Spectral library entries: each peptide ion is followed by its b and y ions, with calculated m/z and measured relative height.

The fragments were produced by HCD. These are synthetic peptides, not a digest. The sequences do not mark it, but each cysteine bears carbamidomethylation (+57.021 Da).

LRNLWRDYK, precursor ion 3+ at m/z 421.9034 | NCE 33
147.113/0.190 y1+
270.192/0.038 b2+
310.176/0.188 y2+
342.203/0.010 b5++
384.235/0.099 b3+
420.254/0.124 b6++
425.203/0.009 y3+
440.737/0.005 y6++
477.767/1.000 b7++
497.319/0.093 b4+
497.759/0.004 y7++
559.299/0.046 b8++
575.809/0.007 y8++
581.304/0.023 y4+
683.399/0.041 b5+
767.383/0.020 y5+

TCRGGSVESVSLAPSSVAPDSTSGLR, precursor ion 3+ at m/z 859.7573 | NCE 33
175.119/0.114 y1+
345.224/0.020 y3+
416.712/0.111 y8++
432.257/0.052 y4+
452.230/0.031 y9++
467.706/0.149 b9++
517.240/0.033 b10++
533.304/0.046 y5+
560.756/0.152 b11++
619.262/0.039 b6+
620.336/0.459 y6+
637.323/0.136 y13++
652.817/0.038 b13++
718.330/0.122 b7+
735.363/0.080 y7+
832.416/0.948 y8+
847.373/0.247 b8+
903.453/0.653 y9+
934.405/0.137 b9+
1002.521/0.164 y10+
1033.473/0.105 b10+
1089.553/0.156 y11+
1120.505/0.123 b11+
1176.585/0.114 y12+
1233.589/0.150 b12+
1273.638/1.000 y13+
1304.626/0.432 b13+
1344.675/0.131 y14+

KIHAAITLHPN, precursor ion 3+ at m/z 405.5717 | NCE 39
133.061/0.115 y1+
190.126/0.077 b3++
225.645/0.088 b4++
230.114/1.000 y2+
242.186/0.027 b2+
261.163/0.050 b5++
291.156/0.008 y5++
367.172/0.139 y3+
379.245/0.291 b3+
450.282/0.102 b4+
480.257/0.037 y4+
487.264/0.030 y9++
521.319/0.120 b5+
581.304/0.132 y5+
634.404/0.019 b6+
694.388/0.016 y6+
735.451/0.020 b7+
765.425/0.012 y7+

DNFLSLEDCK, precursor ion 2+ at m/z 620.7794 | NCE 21
147.113/0.042 y1+
230.077/0.478 b2+
307.143/0.083 y2+
377.146/0.560 b3+
422.170/0.101 y3+
432.710/0.008 y7++
490.230/0.222 b4+
506.244/0.109 y8++
551.213/0.204 y4+
563.266/0.017 y9++
577.262/0.064 b5+
664.297/0.217 y5+
690.346/0.026 b6+
751.329/1.000 y6+
819.388/0.020 b7+
864.413/0.521 y7+
934.415/0.009 b8+
1011.482/0.259 y8+
1094.446/0.010 b9+

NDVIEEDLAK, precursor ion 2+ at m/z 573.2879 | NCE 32
147.113/0.088 y1+
218.150/0.121 y2+
230.077/0.969 b2+
329.146/0.666 b3+
331.234/0.139 y3+
409.219/0.030 y7++
442.230/0.020 b4+
446.261/0.131 y4+
575.304/0.220 y5+
704.346/0.662 y6+
815.342/0.005 b7+
817.430/1.000 y7+
916.499/0.322 y8+
1031.526/0.055 y9+

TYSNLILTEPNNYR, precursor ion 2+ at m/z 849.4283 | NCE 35
175.119/0.775 y1+
265.118/0.211 b2+
466.193/0.133 b4+
579.277/0.192 b5+
663.321/1.000 y5+
792.363/0.227 y6+
893.411/0.543 y7+
1006.495/0.979 y8+
1119.579/0.551 y9+

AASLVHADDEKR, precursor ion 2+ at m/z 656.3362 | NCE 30
143.081/0.025 b2+
175.119/0.152 y1+
230.114/0.141 b3+
303.214/0.250 y2+
343.198/0.219 b4+
432.257/0.134 y3+
435.707/0.455 y7++
442.266/0.094 b5+
485.241/0.170 y8++
541.783/0.115 y9++
547.283/0.118 y4+
579.325/0.133 b6+
585.299/0.233 y10++
620.818/0.076 y11++
650.362/0.066 b7+
662.310/0.133 y5+
733.348/0.439 y6+
870.406/1.000 y7+
880.416/0.068 b9+
969.475/0.359 y8+
1009.458/0.154 b10+
1082.559/0.026 y9+
1169.591/0.060 y10+